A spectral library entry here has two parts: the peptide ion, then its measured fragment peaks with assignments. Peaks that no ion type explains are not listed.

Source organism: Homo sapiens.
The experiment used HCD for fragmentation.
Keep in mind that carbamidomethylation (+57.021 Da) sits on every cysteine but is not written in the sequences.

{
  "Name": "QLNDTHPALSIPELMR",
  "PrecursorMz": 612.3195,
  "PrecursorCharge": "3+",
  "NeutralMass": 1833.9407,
  "ions": [[141.102, 39, "PA-28 internal"], [169.097, 73, "PA internal"], [173.128, 34, "LS-28 internal"], [175.119, 93, "y1"], [183.113, 17, "LS-18 internal"], [199.108, 43, "PE-28 internal"], [201.123, 48, "LS internal"], [214.154, 118, "a2"], [224.139, 34, "b2-18"], [225.123, 34, "b2-17"], [227.102, 76, "PE internal"], [239.113, 54, "TH internal"], [282.180, 34, "PAL internal"], [306.158, 15, "y2"], [323.172, 296, "y5^2"], [339.166, 30, "b3-17"], [340.186, 40, "IPE internal"], [346.161, 77, "b6-18^2"], [369.212, 33, "PALS internal"], [394.688, 53, "b7-18^2"], [419.243, 139, "y3"], [430.207, 133, "b8-18^2"], [453.211, 76, "b4-18"], [468.183, 41, "NDTH internal"], [486.746, 57, "b9-18^2"], [548.284, 135, "y4"], [554.257, 18, "b5-18"], [555.245, 13, "b5-17"], [563.818, 49, "y10^2"], [606.314, 87, "parent-18^3"], [628.313, 72, "y5-17"], [645.338, 1000, "y5"], [682.869, 16, "y12^2"], [691.312, 121, "b6-18"], [692.303, 129, "b6-17"], [709.331, 13, "b6"], [758.420, 71, "y6"], [788.894, 15, "y14-17^2"], [797.405, 82, "y14^2"], [845.453, 240, "y7"], [853.949, 39, "y15^2"], [860.387, 62, "b8-17"], [958.536, 156, "y8"], [973.471, 68, "b9-17"], [1029.575, 85, "y9"], [1059.515, 12, "b10-18"], [1060.507, 135, "b10-17"], [1126.625, 366, "y10"]]
}
Confidence: confident, 99%